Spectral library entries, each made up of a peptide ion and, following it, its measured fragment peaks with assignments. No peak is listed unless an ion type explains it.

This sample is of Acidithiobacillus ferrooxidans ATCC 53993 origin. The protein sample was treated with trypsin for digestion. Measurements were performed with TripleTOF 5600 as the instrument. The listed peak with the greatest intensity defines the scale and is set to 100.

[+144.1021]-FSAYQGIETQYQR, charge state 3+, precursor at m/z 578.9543
{136.079, 31%} [imm Y]
{175.121, 29%} [y1]
{286.155, 14%} [y2-NH3]
{379.214, 27%} [b2]
{422.253, 34%} [a3]
{432.231, 34%} [b3-H2O]
{450.241, 100%} [b3]
{466.243, 26%} [y3]
{577.273, 17%} [y4-NH3]
{585.311, 37%} [a4]
{594.290, 23%} [y4]
{613.315, 35%} [b4]
{695.340, 55%} [y5]
{713.344, 15%} [y12-H2O^2]
{741.357, 20%} [b5]
{781.360, 14%} [b6-NH3]
{798.394, 38%} [b6]
{806.384, 32%} [y6-H2O]
{807.357, 12%} [y6-NH3]
{824.386, 70%} [y6]
{994.481, 34%} [y8]
Probability correct: 0.99

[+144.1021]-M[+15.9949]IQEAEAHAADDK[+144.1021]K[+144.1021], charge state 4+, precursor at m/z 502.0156
{110.072, 100%} [imm H]
{181.108, 17%} [internal AH-CO]
{209.105, 27%} [internal AH]
{291.217, 61%} [y1]
{292.145, 42%} [b1]
{339.722, 17%} [y3^2]
{341.231, 21%} [b2-CH4SO]
{377.233, 9%} [a2]
{388.227, 9%} [y4-H2O^2]
{397.232, 13%} [y4^2]
{405.231, 22%} [b2]
{533.291, 31%} [b3]
{563.412, 59%} [y2]
{574.297, 9%} [internal ADDK[+144.1021]]
{662.336, 68%} [b4]
{669.372, 46%} [b5-CH4SO]
{678.442, 32%} [y3]
{733.374, 27%} [b5]
{793.464, 24%} [y4]
{862.399, 20%} [b6]
{864.499, 35%} [y5]
{869.443, 15%} [b7-CH4SO]
{935.540, 82%} [y6]
{1072.601, 25%} [y7]
Probability correct: 0.99

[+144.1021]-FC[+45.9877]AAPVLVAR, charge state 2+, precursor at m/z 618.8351
{175.119, 21%} [y1]
{292.183, 26%} [b1]
{441.180, 31%} [b2]
{484.216, 15%} [a3]
{512.204, 33%} [b3]
{583.243, 52%} [b4]
{654.427, 55%} [y6]
{725.450, 31%} [y7]
{779.357, 24%} [b6]
{796.494, 35%} [y8]
{892.471, 16%} [b7]
{945.491, 100%} [y9]
{1236.666, 51%} [parent]
Probability correct: 0.99

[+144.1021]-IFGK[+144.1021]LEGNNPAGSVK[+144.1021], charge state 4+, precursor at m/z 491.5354
{120.082, 13%} [imm F]
{230.203, 17%} [a1]
{258.198, 10%} [b1]
{291.217, 100%} [y1]
{390.284, 32%} [y2]
{424.284, 15%} [b5^2]
{517.319, 18%} [b7^2]
{534.339, 90%} [y4]
{587.357, 11%} [y5-H2O]
{590.380, 41%} [internal FGK[+144.1021]L]
{605.368, 25%} [y5]
{706.488, 9%} [a4]
{734.479, 25%} [b4]
{976.591, 24%} [b6]
{1147.661, 56%} [b8]
{1244.681, 8%} [b9-NH3]
{1261.703, 48%} [b9]
Probability correct: 0.99